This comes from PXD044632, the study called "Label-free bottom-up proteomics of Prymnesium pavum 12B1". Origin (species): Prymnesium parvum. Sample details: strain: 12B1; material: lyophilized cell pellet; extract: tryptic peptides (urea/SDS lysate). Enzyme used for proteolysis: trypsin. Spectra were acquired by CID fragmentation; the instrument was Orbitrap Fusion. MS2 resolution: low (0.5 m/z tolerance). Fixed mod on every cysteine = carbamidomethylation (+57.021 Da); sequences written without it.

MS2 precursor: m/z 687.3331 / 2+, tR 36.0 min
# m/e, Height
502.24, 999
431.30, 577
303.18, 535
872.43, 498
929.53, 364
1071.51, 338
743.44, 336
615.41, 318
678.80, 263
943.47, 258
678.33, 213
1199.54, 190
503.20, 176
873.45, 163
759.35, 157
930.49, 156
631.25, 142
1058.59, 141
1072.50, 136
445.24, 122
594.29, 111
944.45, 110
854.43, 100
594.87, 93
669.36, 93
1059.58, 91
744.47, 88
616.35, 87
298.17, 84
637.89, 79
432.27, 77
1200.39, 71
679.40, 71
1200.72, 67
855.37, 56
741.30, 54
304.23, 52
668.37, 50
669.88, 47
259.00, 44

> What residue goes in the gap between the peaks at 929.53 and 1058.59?
The gap comes to 129.06. The residue that fits is glutamate (E), residue mass 129.04.

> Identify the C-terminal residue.
The residue is arginine (R).

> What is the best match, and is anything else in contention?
{"VSEEGEQIAQGAR": "99%"}

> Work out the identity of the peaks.
303.18 -> y3, 431.30 -> y4, 615.41 -> y6, 743.44 -> y7, 929.53 -> y9, 1058.59 -> y10, 594.29 -> y11++, 637.89 -> y12++, 445.24 -> b4, 631.25 -> b6, 759.35 -> b7, 943.47 -> b9, 1071.51 -> b10, 1199.54 -> b12, 298.17 -> b3-H2O, 741.30 -> b7-H2O, 502.24 -> b5 or y5, 854.43 -> b8-H2O or y8-H2O, 872.43 -> y8 or b8, 678.33 -> p-H2O++, 432.27 -> y4 M+1, 616.35 -> y6 M+1, 744.47 -> y7 M+1, 930.49 -> y9 M+1, 944.45 -> b9 M+1, 1059.58 -> y10 M+1, 1072.50 -> b10 M+1, 1200.39 -> b12 M+1

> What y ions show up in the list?
y3, y4, y6, y7, y9, y10, y11 and y12.

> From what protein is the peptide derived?
RRM domain-containing protein (AB1Y20_001594, A0AB34KE32), residues 617 to 629.

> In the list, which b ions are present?
b4, b6, b7, b9, b10 and b12.